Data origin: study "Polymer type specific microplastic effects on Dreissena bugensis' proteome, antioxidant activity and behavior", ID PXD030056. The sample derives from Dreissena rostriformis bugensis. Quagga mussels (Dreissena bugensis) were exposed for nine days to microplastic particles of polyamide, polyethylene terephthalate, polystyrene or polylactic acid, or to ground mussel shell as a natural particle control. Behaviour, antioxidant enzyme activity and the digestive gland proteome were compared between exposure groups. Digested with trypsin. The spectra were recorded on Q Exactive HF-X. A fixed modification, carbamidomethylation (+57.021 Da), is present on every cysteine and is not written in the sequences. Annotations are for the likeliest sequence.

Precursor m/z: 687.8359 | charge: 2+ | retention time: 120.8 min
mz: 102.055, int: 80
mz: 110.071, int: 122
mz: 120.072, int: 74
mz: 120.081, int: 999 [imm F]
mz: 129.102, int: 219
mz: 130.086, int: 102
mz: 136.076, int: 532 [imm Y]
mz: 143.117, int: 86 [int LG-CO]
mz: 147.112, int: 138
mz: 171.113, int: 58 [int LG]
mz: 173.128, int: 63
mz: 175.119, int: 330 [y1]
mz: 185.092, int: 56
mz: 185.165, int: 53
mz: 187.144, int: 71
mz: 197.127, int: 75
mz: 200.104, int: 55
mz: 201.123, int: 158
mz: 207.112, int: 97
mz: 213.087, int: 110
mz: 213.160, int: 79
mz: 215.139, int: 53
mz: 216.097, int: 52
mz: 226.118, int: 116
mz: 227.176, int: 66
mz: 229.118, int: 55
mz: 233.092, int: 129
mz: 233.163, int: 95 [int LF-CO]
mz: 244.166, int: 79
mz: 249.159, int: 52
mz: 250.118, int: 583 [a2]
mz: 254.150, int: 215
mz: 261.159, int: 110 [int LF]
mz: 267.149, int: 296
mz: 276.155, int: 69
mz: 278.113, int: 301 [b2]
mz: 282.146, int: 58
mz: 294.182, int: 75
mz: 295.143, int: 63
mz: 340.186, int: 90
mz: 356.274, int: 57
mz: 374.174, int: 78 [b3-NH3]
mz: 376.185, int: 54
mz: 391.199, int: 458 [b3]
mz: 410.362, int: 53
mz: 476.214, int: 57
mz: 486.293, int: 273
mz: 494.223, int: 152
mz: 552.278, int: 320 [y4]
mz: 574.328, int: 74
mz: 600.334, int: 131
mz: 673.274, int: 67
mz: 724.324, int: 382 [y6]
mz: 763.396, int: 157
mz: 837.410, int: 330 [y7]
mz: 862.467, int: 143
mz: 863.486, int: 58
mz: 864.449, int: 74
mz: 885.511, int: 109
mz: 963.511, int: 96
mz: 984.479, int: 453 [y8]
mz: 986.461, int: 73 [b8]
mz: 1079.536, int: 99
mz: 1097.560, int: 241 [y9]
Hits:
1. NYLFLGDYVDR - very high
Formula: C64H91N15O19; Calculated mass: 1373.6616 Da; Order not shown by the fragments: N1-Y2, G6-D7, V9-D10